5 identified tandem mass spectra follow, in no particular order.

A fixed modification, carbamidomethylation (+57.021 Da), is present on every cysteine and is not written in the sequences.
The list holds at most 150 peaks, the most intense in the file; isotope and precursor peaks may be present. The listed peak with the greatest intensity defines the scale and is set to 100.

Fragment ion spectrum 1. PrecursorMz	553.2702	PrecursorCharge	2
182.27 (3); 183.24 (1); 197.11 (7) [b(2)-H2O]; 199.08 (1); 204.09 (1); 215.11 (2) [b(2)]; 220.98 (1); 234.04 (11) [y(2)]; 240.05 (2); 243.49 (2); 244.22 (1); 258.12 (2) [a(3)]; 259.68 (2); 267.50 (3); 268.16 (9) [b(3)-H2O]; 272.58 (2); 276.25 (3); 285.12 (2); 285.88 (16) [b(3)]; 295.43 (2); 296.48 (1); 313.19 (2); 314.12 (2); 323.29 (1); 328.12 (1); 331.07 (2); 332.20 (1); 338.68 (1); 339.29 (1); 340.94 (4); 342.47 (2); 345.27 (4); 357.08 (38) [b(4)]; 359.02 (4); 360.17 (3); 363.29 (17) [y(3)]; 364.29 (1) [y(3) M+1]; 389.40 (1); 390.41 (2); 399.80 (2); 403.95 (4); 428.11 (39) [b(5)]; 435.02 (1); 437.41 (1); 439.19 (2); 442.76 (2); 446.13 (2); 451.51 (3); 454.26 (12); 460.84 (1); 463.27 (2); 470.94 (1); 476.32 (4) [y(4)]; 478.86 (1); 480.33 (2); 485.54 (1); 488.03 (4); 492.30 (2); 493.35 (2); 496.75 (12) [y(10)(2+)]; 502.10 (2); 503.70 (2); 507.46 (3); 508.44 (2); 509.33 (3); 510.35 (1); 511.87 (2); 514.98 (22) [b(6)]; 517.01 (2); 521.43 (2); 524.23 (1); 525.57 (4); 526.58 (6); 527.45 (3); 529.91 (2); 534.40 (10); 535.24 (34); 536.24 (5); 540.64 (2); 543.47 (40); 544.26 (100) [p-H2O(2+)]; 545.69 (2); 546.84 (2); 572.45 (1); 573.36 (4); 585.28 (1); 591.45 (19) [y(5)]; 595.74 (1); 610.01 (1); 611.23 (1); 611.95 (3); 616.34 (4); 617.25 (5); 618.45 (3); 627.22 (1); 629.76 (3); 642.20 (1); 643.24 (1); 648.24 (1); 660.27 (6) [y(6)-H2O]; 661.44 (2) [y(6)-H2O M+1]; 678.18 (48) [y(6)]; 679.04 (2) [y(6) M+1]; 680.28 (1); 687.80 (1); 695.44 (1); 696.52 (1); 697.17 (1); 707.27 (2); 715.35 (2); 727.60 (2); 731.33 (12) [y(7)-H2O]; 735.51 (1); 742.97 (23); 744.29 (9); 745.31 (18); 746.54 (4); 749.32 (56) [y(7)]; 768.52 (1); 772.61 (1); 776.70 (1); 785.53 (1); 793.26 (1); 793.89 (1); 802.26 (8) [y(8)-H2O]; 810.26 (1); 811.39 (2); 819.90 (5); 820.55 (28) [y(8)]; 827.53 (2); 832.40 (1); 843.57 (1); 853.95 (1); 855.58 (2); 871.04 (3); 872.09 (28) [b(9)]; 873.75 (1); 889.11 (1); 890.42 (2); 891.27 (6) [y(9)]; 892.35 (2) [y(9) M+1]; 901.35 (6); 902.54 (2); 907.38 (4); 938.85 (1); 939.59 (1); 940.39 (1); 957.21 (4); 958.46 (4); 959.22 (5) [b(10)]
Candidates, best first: {"(ac)-ATAAASDLESK": "confident"}

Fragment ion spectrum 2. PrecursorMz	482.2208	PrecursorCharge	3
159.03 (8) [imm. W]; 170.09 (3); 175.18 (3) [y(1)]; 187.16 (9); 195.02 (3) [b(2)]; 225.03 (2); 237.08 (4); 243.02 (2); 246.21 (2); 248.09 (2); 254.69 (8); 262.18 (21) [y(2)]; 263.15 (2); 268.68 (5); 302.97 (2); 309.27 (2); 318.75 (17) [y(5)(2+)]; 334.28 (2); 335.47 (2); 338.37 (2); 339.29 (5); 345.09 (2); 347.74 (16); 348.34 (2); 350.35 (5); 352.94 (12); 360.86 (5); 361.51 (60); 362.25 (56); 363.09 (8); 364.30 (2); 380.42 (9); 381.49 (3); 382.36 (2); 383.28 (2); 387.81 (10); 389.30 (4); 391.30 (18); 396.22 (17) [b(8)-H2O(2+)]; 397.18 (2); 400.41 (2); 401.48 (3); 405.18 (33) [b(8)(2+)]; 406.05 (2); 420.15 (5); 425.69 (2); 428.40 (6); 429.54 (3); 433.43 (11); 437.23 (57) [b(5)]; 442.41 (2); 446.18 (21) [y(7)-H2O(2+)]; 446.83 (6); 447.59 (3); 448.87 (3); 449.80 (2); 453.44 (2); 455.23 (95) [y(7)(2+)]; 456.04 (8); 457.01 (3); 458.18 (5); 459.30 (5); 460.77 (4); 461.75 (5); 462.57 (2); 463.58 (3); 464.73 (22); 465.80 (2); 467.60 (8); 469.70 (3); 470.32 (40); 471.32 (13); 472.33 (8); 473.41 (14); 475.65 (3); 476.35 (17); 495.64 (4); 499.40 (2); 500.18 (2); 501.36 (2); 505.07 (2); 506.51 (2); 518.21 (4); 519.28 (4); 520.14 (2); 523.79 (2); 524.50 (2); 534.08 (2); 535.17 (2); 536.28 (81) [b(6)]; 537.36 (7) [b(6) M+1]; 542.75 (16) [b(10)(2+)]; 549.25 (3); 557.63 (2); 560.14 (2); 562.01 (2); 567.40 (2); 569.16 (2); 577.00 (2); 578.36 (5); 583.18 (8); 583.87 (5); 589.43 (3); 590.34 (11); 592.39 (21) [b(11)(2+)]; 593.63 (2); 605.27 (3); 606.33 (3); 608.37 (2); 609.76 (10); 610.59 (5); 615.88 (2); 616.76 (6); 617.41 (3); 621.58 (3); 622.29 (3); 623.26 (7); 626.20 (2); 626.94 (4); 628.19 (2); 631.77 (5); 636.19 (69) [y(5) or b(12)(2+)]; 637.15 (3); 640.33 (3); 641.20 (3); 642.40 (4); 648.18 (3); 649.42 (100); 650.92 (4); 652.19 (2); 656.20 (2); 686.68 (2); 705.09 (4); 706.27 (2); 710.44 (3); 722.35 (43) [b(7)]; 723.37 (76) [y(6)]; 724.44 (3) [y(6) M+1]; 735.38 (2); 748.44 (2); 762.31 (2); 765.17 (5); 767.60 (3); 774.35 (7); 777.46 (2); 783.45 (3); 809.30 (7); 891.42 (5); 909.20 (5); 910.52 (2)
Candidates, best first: {"GHNGAVWSCDVSR": "confident"}

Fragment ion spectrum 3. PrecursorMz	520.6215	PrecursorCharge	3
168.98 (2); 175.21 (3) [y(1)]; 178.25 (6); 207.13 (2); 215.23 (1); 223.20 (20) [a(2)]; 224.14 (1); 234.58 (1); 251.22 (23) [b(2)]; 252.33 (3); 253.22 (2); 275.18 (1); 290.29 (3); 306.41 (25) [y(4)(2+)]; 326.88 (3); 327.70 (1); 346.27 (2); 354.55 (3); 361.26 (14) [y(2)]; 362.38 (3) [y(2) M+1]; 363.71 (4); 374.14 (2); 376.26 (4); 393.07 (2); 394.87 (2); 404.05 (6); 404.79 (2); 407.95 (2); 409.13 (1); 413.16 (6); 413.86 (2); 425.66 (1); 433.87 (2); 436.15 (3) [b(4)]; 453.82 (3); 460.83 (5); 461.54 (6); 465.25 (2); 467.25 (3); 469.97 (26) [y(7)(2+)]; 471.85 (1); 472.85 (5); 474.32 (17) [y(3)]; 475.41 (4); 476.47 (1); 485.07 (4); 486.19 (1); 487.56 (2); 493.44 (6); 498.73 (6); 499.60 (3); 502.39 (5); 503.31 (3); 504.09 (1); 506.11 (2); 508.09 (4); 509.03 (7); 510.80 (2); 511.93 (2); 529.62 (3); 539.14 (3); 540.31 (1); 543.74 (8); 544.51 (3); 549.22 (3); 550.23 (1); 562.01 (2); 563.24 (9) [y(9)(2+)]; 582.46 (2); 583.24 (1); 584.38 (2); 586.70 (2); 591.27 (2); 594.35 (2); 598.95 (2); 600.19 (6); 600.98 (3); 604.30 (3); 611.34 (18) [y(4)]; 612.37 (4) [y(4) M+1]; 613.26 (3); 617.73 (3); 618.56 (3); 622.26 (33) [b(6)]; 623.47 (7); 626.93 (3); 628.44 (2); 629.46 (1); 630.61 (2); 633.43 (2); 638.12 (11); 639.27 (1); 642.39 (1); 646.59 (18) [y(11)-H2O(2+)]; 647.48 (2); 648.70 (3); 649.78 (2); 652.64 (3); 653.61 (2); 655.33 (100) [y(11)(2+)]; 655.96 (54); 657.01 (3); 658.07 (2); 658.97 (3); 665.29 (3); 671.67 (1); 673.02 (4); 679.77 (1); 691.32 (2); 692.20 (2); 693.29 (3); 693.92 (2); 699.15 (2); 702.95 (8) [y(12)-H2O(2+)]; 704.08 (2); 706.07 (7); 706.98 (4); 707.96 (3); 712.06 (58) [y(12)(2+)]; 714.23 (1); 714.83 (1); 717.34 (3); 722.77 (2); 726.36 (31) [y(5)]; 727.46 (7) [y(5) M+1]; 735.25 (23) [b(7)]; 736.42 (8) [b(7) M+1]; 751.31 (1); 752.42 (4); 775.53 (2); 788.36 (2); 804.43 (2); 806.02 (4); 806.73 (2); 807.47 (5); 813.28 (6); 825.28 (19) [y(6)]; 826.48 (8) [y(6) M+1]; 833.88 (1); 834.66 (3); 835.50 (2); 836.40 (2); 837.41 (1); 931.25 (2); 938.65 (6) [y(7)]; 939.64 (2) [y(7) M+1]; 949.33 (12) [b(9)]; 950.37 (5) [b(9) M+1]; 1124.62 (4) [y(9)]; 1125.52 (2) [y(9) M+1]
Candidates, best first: {"HIGQGEIVDHLWR": "confident"}

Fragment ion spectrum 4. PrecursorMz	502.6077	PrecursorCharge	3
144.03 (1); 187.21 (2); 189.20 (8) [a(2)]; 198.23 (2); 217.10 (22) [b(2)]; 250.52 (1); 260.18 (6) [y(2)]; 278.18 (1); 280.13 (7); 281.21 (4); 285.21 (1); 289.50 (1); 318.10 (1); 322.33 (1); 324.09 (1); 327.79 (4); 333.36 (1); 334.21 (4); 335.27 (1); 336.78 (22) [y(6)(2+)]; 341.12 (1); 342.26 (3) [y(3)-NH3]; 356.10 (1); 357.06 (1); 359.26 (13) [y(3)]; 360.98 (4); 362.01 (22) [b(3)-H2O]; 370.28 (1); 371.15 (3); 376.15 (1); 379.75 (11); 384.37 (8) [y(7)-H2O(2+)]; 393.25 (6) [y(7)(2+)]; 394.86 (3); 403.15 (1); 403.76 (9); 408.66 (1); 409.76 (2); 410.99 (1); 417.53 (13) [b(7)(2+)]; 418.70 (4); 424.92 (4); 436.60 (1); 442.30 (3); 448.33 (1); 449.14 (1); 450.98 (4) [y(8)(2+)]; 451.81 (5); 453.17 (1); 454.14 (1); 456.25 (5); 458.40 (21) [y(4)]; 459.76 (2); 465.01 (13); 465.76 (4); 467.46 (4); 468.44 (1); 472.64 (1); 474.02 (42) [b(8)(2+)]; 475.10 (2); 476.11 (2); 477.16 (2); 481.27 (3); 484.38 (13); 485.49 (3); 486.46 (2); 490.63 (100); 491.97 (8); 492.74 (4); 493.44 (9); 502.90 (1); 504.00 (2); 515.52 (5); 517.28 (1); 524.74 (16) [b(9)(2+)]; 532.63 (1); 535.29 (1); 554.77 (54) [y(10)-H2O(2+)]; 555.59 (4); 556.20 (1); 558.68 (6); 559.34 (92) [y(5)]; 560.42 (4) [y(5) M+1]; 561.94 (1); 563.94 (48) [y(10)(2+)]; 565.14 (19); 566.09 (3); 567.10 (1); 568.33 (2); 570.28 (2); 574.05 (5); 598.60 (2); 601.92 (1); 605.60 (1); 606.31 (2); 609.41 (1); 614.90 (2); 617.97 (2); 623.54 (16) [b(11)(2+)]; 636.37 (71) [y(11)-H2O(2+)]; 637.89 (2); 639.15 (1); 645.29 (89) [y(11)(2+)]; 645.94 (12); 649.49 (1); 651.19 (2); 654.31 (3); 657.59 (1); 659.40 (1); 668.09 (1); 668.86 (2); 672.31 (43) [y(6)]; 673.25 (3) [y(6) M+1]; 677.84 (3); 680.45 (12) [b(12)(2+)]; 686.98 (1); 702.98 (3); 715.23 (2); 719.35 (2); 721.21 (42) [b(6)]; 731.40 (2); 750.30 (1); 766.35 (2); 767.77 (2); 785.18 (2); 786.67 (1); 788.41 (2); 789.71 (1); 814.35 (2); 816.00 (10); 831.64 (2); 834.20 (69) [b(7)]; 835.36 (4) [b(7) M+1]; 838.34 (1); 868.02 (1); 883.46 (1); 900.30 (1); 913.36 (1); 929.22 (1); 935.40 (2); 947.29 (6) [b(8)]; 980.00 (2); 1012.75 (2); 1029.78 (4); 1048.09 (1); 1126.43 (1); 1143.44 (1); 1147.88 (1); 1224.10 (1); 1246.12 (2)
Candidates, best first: {"DTYPEDLLTVVLK": "confident"}

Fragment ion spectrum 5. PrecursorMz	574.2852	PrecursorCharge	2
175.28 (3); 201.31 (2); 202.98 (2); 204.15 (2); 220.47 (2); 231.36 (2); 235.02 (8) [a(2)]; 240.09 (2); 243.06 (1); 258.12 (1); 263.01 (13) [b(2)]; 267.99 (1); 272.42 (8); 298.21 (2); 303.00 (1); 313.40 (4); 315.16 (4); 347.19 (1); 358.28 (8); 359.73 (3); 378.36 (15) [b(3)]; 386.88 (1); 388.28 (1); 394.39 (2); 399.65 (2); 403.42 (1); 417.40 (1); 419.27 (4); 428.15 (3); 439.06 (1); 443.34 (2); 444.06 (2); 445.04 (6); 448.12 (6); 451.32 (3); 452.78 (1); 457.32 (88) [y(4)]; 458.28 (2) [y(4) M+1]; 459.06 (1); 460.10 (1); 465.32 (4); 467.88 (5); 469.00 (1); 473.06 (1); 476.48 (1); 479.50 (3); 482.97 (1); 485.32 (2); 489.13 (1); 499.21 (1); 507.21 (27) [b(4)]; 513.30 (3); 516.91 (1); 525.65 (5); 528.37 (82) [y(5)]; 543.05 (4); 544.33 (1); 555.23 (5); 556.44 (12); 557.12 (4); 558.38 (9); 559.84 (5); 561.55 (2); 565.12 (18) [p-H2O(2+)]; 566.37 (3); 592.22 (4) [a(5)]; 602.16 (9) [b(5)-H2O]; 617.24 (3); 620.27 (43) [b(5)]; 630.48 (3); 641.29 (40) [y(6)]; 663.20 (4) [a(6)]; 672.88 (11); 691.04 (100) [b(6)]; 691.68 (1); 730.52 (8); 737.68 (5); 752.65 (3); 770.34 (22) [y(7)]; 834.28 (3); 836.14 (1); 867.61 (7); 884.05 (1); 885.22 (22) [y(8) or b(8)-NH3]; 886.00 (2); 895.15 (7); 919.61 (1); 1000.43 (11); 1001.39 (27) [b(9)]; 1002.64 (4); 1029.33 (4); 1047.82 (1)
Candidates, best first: {"DFDELAPNVK": "confident"}

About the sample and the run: The sample was obtained from Oryza sativa. Digest: trypsin. The data come from LTQ Orbitrap. The fragment scans are low resolution (about ±0.5 m/z).